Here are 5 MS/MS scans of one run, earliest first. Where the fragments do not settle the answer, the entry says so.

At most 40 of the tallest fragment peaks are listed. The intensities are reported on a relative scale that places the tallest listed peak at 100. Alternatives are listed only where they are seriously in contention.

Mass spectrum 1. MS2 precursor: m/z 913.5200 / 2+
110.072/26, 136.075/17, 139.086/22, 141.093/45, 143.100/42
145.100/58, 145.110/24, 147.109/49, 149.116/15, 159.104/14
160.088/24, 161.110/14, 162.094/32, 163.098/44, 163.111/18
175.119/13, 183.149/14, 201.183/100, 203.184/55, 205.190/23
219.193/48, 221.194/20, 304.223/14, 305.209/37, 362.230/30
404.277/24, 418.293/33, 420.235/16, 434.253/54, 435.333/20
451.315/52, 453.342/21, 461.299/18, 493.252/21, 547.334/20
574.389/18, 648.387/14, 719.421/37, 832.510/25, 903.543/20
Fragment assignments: -
Peptide: unidentified

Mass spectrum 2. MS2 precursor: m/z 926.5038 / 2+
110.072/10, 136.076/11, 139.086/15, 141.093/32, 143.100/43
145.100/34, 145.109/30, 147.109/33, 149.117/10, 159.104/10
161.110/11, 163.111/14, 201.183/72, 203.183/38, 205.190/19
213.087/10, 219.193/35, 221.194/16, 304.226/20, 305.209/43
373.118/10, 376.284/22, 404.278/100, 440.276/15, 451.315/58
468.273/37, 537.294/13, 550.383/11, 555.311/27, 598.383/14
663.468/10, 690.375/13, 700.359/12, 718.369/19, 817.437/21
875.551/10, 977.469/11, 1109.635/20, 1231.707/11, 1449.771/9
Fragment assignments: y1 = 451.315, y2 = 550.383, y3 = 663.468, y5 = 875.551, b1 = 468.273, b2 = 555.311, b3 = 718.369, b4 = 817.437, b5 = 977.469, b2-H2O = 537.294, b3-H2O = 700.359, a1 = 440.276, a3 = 690.375, int(C(cam)PD) = 373.118, imm Y = 136.076, cleaved tag = 305.209
Peptide: (itraq8)-YSYVC(cam)PDLVK(itraq8) (almost certain, 99%)

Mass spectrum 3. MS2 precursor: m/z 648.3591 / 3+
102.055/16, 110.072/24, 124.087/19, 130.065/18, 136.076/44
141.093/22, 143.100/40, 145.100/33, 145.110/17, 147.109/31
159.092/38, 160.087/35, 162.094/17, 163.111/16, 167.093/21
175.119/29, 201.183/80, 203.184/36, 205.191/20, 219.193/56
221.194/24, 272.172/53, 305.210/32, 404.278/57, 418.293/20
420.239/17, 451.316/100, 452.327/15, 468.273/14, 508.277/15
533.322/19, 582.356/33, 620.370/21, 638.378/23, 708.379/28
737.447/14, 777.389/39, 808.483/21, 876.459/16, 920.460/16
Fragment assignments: y1 = 451.316, y2 = 582.356, b1 = 404.278, b2 = 533.322, b4 = 777.389, b5 = 876.459, imm E = 102.055, cleaved tag = 305.210
Peptide: (itraq8)-VEEDVASDLVMK(itraq8) (highly likely, 85%); or another sequence or form (less likely, 15%)

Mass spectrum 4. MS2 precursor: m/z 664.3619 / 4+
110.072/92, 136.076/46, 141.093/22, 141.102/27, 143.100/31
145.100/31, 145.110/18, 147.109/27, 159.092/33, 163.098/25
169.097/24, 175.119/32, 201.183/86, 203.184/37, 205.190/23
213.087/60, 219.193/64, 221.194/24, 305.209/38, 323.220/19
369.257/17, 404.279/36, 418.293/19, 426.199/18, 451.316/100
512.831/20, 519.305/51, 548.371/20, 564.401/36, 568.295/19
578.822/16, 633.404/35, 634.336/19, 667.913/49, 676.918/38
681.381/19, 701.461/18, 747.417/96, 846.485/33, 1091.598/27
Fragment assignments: y1 = 451.316, y2 = 564.401, y3 = 701.461, y7++ = 578.822, b1 = 404.279, b2 = 519.305, b4 = 747.417, b5 = 846.485, y8-NH3++ = 634.336, int(PDVN) = 426.199, imm H = 110.072, imm W = 159.092, cleaved tag = 305.209
Peptide: (itraq8)-VDIDVPDVNVQGPDWHLK(itraq8) (highly likely, 90%)

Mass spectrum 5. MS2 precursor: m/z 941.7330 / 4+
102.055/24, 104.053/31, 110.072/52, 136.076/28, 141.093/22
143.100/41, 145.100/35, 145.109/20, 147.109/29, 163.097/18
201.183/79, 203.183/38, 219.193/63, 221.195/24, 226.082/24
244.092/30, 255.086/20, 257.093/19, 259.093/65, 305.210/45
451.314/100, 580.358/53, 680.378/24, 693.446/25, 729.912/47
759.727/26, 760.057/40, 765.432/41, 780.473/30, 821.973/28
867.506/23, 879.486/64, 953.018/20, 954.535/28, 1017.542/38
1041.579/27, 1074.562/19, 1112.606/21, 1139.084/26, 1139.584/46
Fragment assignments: y1 = 451.314, y2 = 580.358, y3 = 693.446, y4 = 780.473, y5 = 867.506, y6 = 954.535, y7 = 1041.579, y8 = 1112.606, imm E = 102.055, imm M = 104.053, imm Y = 136.076, cleaved tag = 305.210
Peptide: (itraq8)-EK(itraq8)LC(cam)YVALDFEQEM(ox)ATVASSSSLEK(itraq8) (highly likely, 90%)

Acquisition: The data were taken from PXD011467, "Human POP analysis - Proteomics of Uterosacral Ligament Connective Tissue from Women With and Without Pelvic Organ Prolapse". Organism: Homo sapiens. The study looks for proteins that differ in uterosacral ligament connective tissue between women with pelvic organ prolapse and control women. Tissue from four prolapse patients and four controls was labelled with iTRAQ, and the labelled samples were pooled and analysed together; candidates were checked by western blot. Sample details: material: uterosacral ligament connective tissue. Enzymatic digestion was performed using trypsin. The mass spectrometer was Q Exactive.